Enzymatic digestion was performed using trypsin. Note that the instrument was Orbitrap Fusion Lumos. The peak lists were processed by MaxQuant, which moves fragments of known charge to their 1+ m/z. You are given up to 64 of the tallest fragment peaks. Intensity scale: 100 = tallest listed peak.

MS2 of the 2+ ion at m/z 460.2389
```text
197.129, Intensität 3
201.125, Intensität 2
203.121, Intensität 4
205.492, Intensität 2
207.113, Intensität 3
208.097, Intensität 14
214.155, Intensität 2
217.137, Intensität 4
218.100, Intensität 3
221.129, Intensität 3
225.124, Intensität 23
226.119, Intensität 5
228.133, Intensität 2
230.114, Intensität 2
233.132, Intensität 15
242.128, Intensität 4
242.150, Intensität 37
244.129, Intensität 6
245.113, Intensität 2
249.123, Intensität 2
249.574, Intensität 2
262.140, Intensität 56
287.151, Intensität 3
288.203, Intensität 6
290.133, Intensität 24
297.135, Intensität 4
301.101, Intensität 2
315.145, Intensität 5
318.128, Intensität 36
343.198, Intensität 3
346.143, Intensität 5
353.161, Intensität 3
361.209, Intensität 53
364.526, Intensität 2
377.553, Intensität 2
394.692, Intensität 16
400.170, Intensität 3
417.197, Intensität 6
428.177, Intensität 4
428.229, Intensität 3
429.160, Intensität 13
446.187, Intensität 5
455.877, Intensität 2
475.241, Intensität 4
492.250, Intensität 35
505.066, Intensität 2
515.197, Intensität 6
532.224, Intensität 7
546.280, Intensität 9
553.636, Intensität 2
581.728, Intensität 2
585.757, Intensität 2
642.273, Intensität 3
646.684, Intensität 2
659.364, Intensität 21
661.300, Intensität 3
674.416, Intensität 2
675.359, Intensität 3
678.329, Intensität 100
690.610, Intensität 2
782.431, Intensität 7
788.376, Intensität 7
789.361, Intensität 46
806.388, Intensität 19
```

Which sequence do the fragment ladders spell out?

Precursor at m/z 460.2389 and 2+, hence neutral mass 918.463 Da.

We read the y series from the C-terminus, starting from water plus a proton (19.018):
y2 262.140: +243.122 = a mass that would fit D + K, or R + S
y3 361.209: +99.069 = V
y4 492.250: +131.041 = M
y5 678.329: +186.079 = W
y6 806.388: +128.059 = Q
Difference between MH+ and the last y ion: 113.08 = L/I

b-ion series, N-terminus onward, starting at 1.007 (a proton):
b2 242.150: +241.143 = a mass that would fit L/I + Q
b3 428.229: +186.079 = W

What the steps support is LQWMV{243.122}; they leave the rest open. Leu and Ile weigh the same, so both are written L.

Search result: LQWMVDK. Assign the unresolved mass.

243.122 = DK (calculated 243.122)
Peptide mass: 918.463 Da (calculated).

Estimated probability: 0.99
Fragment matches:
| m/z | ion |
|---|---|
| 214.155 | a2 |
| 225.124 | b2-NH3 |
| 242.150 | b2 |
| 244.129 | y2-H2O |
| 245.113 | y2-NH3 |
| 262.140 | y2 |
| 287.151 | int(QW-CO) |
| 290.133 | int(WM-CO) |
| 315.145 | int(QW) |
| 318.128 | int(WM) |
| 343.198 | y3-H2O |
| 346.143 | int(MVD) |
| 361.209 | y3 |
| 394.692 | y6-H2O²⁺ |
| 417.197 | int(WMV) |
| 428.229 | b3 |
| 446.187 | int(QWM) |
| 492.250 | y4 |
| 532.224 | int(WMVD) |
| 661.300 | y5-NH3 |
| 678.329 | y5 |
| 788.376 | y6-H2O |
| 789.361 | y6-NH3 |
| 806.388 | y6 |